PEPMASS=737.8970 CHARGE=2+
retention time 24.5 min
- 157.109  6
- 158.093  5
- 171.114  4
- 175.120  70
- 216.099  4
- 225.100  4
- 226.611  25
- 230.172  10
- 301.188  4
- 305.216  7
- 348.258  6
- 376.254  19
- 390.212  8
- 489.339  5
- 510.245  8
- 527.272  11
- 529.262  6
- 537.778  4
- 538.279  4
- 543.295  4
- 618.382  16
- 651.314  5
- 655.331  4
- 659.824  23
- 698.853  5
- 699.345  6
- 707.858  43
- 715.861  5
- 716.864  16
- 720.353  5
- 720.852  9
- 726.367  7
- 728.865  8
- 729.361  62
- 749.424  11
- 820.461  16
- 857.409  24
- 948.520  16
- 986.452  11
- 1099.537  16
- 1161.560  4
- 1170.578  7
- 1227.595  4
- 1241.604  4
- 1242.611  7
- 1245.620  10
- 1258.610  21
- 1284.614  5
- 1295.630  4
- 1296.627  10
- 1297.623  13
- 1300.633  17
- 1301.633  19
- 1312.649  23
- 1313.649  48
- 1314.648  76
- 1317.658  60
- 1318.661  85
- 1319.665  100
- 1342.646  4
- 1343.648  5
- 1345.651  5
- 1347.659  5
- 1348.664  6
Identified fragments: 175.120 (y_1 +R) | 390.212 (y_3 +SQ) | 527.272 (y_4 +H) | 655.331 (y_5 +Q) | 726.367 (y_6 +A) | 857.409 (y_7 +M) | 986.452 (y_8 +E) | 1099.537 (y_9 +L) | 376.254 (b_1 +[TMTpro]-A) | 489.339 (b_2 +L) | 618.382 (b_3 +E) | 749.424 (b_4 +M) | 820.461 (b_5 +A) | 948.520 (b_6 +Q) | 543.295 (b_7(2+) +H) | 157.109 (y_1-H2O) | 158.093 (y_1-NH3) | 510.245 (y_4-NH3) | 348.258 (a_1) | 305.216 (tag ion)
Candidates:
1. [TMTpro]-ALEMAQHSQR [near certain]
Modifications: a TMTpro tag on the N-terminus
Monoisotopic mass: 1473.7683 Da
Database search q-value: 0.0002
Source protein: Serine/threonine-protein kinase BRSK1 (Brsk1, Q5RJI5)
Residues: 420-429
Species: Mus musculus
Stretches of unproven order: S8-Q9

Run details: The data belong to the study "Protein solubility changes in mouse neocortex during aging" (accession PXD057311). Taxonomy: Mus musculus. Recorded for this sample: run type: fraction series; material: neocortex; fraction: basic pH fraction 64. Cleaved with trypsin. Acquisition details: instrument Orbitrap Exploris 480, fragmentation HCD.